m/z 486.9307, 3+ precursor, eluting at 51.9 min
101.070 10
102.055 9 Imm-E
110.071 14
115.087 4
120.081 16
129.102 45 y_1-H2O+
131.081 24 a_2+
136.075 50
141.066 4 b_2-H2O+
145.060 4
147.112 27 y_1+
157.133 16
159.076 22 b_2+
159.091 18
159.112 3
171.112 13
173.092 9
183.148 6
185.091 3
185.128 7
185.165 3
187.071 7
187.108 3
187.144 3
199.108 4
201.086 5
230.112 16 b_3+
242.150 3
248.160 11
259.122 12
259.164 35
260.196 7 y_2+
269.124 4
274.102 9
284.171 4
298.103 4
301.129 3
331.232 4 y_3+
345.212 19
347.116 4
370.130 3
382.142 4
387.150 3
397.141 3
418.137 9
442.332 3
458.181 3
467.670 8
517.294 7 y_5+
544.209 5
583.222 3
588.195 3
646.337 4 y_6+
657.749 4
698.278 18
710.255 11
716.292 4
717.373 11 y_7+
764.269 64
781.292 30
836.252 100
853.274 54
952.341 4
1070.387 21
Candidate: SAAIGAGTLAEADALK
Probability: 90%
Molecular formula: C62H107N17O23
Precursor mass error: -1.6 ppm
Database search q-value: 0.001
Protein match: Metalloprotease TldD/E C-terminal domain-containing protein (HMPREF9195_00436, A0AA87NSM9)

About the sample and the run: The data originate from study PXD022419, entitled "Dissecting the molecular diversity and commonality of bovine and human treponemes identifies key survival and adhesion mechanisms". Recorded for this sample: material: cell pellet. The proteins underwent trypsin digestion. Instrument used: Q Exactive.